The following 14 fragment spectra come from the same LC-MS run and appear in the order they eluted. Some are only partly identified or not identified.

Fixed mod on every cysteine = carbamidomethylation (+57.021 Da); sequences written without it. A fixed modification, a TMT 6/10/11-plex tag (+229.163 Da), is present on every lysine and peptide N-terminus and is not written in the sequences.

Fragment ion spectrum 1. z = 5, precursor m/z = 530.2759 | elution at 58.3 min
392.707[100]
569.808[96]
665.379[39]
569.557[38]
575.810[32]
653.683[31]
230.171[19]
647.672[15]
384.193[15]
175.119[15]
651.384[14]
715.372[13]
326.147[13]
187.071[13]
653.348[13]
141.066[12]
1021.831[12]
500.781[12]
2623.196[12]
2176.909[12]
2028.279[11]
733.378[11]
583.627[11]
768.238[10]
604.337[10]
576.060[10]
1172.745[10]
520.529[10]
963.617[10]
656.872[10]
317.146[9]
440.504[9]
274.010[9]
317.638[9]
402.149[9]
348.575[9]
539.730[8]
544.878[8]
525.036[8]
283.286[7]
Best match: no peptide assigned

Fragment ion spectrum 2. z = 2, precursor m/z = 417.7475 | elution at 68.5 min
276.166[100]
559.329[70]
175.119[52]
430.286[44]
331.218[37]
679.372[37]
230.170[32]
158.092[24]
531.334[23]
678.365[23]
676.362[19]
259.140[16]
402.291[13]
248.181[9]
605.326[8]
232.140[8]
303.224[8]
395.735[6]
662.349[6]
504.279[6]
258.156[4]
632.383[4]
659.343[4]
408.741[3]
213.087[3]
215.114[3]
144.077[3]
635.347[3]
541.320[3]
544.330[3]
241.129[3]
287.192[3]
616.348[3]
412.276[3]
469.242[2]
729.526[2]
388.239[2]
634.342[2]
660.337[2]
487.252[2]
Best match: none found

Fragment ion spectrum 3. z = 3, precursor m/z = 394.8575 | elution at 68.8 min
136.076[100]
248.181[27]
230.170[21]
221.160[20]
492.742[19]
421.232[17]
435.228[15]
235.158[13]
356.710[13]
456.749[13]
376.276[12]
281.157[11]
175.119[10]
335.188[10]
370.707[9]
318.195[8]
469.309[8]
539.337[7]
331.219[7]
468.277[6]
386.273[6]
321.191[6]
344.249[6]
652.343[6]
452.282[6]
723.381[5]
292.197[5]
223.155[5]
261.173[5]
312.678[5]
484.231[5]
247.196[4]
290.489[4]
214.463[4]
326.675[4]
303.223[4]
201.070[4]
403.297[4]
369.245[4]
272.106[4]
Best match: no confident match

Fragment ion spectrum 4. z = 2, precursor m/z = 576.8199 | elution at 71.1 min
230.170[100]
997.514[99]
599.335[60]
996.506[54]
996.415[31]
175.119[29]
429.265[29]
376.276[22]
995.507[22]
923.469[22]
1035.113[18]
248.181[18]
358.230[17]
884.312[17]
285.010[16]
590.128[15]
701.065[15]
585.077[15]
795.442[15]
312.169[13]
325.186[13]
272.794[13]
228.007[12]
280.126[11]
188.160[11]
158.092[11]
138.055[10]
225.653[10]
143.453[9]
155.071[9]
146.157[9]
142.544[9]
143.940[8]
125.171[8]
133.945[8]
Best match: unknown

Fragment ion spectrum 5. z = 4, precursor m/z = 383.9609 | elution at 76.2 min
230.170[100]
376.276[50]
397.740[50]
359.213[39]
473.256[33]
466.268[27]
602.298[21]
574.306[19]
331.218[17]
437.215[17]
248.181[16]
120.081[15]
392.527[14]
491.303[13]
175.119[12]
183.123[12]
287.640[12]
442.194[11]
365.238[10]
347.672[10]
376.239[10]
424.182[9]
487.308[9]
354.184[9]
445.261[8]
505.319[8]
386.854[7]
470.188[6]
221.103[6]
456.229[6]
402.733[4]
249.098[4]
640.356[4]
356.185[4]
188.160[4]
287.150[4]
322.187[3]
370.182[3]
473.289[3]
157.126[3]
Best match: ENEHFRDK (prob. 0.95)
Explained peaks: 120.081: imm F | 230.170: cleaved tag | 331.218: a1 | 359.213: b1 | 370.182: b4++ | 376.276: y1 | 397.740: y4++ | 445.261: a2 | 456.229: b2-NH3 | 466.268: y5++ | 473.256: b2 | 473.289: y2-H2O | 491.303: y2 | 574.306: a3 | 602.298: b3

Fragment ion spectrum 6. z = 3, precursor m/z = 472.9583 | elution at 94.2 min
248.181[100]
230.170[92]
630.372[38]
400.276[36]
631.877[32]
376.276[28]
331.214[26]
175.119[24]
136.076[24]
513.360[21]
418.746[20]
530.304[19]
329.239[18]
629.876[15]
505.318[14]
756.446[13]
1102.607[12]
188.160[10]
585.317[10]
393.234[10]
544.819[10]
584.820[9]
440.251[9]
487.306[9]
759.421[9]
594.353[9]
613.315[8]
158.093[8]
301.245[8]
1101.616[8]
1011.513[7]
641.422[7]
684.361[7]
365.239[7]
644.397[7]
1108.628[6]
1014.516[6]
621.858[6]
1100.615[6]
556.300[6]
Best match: VALQDREK (prob. 0.98)
Explained peaks: 230.170: cleaved tag | 301.245: a1 | 329.239: b1 | 331.214: y3++ | 376.276: y1 | 400.276: b2 | 487.306: y2-H2O | 505.318: y2 | 513.360: b3 | 544.819: y7++ | 641.422: b4 | 644.397: y3-NH3 | 756.446: b5 | 759.421: y4-NH3

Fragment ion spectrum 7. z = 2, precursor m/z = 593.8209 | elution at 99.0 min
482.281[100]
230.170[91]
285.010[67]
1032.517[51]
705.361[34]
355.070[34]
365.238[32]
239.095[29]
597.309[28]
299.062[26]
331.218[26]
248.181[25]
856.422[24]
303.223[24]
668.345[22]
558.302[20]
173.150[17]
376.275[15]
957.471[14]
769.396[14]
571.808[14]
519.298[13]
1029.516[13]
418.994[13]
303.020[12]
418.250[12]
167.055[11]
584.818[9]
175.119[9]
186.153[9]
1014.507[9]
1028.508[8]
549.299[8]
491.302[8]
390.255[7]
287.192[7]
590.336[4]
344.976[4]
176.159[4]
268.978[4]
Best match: TSSSYTRR (prob. 0.40); alternatively another sequence or form (prob. 0.60)
Explained peaks: 175.119: y1 | 230.170: cleaved tag | 303.223: a1 | 331.218: b1 | 390.255: a2 | 418.250: b2 | 584.818: prec-H2O++ | 769.396: y6 | 856.422: b6

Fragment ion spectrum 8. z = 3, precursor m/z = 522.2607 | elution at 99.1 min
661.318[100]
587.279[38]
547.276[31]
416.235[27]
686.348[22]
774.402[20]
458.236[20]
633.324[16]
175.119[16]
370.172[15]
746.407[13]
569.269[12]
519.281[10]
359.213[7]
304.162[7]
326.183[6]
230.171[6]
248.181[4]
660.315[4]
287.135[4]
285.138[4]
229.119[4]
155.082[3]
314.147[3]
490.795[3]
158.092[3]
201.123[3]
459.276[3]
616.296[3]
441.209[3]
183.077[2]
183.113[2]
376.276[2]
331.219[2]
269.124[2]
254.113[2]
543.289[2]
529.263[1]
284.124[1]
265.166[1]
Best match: no reliable match

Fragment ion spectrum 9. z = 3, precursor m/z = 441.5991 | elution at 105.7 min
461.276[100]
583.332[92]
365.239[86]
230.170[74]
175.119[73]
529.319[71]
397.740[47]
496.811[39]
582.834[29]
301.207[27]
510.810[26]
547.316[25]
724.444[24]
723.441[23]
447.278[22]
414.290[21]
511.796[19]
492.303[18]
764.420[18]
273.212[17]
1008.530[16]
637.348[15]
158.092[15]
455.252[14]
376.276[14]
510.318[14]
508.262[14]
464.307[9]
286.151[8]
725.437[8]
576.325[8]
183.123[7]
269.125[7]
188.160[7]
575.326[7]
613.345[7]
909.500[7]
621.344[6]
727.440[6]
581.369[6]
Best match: no reliable match

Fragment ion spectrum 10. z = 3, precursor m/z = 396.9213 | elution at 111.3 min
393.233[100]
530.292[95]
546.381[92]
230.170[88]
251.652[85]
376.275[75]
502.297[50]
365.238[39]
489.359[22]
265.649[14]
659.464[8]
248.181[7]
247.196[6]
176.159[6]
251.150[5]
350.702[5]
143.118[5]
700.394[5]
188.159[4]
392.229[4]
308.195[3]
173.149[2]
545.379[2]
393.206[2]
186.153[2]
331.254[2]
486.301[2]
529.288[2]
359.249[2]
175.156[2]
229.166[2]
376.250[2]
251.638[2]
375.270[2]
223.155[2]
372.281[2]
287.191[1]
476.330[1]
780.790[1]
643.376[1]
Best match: GWGLVAK (prob. 0.45); alternatively another sequence or form (prob. 0.55)
Explained peaks: 230.170: cleaved tag | 287.191: b1 | 359.249: y1-NH3 | 376.275: y1 | 502.297: a3 | 530.292: b3 | 546.381: y3 | 643.376: b4 | 659.464: y4

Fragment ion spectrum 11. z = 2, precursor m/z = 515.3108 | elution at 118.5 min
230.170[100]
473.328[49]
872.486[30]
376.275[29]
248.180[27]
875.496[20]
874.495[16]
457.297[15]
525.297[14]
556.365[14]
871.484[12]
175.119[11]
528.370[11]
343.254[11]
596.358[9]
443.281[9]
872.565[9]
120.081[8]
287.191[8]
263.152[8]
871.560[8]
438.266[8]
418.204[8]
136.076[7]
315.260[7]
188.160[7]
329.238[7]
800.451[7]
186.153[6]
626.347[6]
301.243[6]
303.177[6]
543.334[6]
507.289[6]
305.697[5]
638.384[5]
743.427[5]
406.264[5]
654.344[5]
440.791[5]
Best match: no reliable match

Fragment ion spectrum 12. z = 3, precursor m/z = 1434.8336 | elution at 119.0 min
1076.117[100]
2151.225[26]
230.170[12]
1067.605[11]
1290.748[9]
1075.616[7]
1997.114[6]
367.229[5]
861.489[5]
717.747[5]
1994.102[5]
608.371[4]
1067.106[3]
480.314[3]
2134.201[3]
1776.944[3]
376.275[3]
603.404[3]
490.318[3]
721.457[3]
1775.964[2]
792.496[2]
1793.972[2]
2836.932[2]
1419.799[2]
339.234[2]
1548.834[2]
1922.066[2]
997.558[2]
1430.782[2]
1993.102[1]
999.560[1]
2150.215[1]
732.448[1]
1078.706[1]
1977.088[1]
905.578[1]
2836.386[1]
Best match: unidentified

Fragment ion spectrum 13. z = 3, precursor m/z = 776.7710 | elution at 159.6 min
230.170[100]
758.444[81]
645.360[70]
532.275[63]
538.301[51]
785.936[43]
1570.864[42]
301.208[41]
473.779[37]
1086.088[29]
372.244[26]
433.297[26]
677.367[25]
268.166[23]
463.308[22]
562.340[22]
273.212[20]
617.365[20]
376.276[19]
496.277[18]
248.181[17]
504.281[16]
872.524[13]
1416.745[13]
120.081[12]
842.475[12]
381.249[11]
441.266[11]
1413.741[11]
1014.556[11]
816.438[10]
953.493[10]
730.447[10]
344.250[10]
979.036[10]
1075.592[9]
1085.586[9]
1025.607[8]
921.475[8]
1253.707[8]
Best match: no reliable match

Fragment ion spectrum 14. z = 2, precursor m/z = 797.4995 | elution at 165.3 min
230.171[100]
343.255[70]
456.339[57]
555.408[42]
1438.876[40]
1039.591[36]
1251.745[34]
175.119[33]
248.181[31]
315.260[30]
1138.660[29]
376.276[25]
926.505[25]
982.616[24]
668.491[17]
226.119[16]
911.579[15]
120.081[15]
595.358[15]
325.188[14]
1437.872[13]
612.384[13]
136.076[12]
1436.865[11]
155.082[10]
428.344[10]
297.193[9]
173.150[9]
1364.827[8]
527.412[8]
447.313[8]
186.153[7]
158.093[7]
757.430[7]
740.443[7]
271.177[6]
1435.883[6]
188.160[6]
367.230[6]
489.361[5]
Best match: LLVLEGGAPGAVLR (prob. 0.99)
Explained peaks: 155.082: internal PG | 158.093: y1-NH3 | 175.119: y1 | 226.119: internal GAP | 230.171: cleaved tag | 271.177: y2-NH3 | 315.260: a1 | 325.188: internal PGAV | 343.255: b1 | 428.344: a2 | 456.339: b2 | 527.412: a3 | 555.408: b3 | 595.358: y6-NH3 | 612.384: y6 | 668.491: b4 | 740.443: y8 | 911.579: b7 | 926.505: y10 | 982.616: b8 | 1039.591: y11 | 1138.660: y12 | 1251.745: y13

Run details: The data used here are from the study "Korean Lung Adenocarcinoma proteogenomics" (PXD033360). Sample species: Homo sapiens. Sample conditions: material: lung tissue; clinical group: never-smoker lung adenocarcinoma without EGFR or ALK alteration; extract: tryptic peptides, high-pH reversed-phase fraction, global proteome; fraction: 21. Proteins were cut into peptides with trypsin. Mass spectrometer: Q Exactive. Fragmentation method: HCD.